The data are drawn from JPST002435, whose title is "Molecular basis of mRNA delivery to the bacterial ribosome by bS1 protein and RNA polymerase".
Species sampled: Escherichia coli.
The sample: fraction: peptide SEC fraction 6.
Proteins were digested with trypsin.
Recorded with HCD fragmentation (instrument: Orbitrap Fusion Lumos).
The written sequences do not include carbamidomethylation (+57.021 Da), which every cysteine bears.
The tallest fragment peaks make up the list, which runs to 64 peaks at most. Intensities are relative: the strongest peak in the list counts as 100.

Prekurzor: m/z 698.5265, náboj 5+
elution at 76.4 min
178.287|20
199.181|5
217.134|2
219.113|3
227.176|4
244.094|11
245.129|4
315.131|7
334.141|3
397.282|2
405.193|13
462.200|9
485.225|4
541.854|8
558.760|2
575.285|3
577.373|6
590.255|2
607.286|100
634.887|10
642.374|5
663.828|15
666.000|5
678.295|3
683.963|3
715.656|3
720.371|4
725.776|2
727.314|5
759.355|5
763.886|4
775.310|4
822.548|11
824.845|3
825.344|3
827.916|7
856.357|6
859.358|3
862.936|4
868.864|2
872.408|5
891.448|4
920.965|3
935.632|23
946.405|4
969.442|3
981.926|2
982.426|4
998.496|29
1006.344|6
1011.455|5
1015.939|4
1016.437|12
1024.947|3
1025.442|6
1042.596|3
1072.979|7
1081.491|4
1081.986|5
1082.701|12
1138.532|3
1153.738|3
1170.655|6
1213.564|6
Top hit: DQVDYM(ox)DVSTQQVVSVGASLIPFLEHDDANR and an aluminium ion in place of three protons (+23.958 Da), position not fixed by the fragments, about even, 40% or none of these, about even, 60%
Measured neutral mass: 3487.596 Da
Peak identities: 244.094 [b2] | 405.193 [y10 3+] | 485.225 [y8 2+] | 558.760 [y9 2+] | 590.255 [y5] | 607.286 [y10 2+] | 663.828 [y11 2+] | 720.371 [y12 2+] | 727.314 [y6] | 763.886 [y13 2+] | 827.916 [y15 2+] | 856.357 [y7] | 920.965 [y17 2+] | 969.442 [y8] | 1006.344 [b8] | 1213.564 [y10]